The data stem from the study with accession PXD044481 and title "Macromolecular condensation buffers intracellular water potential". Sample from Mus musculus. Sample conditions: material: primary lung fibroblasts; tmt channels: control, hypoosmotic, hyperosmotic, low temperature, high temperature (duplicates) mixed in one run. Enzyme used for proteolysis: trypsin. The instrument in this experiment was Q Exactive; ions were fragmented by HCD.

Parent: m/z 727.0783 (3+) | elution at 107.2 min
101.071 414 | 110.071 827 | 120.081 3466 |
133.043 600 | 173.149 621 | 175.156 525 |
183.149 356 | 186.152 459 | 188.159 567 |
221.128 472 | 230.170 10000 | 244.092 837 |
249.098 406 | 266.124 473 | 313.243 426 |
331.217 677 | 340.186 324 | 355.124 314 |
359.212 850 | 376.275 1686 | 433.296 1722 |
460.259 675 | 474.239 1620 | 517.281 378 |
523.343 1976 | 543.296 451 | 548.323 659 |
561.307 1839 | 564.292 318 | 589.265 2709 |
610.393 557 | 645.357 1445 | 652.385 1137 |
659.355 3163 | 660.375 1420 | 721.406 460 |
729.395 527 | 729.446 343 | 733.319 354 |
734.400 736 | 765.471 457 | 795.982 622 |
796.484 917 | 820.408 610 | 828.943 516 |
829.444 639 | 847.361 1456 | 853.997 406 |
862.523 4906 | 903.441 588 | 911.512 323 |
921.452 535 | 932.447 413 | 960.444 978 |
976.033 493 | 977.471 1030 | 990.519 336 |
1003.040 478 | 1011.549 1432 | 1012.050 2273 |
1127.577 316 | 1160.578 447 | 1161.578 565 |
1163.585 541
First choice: [+229.1629]-EDDSGNLK[+229.1629]PLEFK[+229.1629]
Match probability: 0.99
Modified residues: a TMT 6/10/11-plex tag on the N-terminus, a TMT 6/10/11-plex tag on K8 and a TMT 6/10/11-plex tag on K13
Calculated mass: 2178.2141 Da
Bonds covered: 11 of 12
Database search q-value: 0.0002
From protein: CD2-associated protein (Cd2ap, Q9JLQ0)
Residues: 524-536
Protein's organism: Mus musculus
Matched peaks: 376.275 -> y1 | 523.343 -> y2 | 652.385 -> y3 | 765.471 -> y4 | 862.523 -> y5 | 610.393 -> y6²⁺ | 795.982 -> y10²⁺ | 359.212 -> b1 | 474.239 -> b2 | 589.265 -> b3 | 733.319 -> b5 | 847.361 -> b6 | 960.444 -> b7 | 659.355 -> b8²⁺ | 828.943 -> b11²⁺ | 331.217 -> a1 | 932.447 -> a7 | 721.406 -> p-NH3³⁺ | 340.186 -> internal PLE | 120.081 -> imm F | 230.170 -> tag ion | 796.484 -> y10²⁺+i | 829.444 -> b11²⁺+i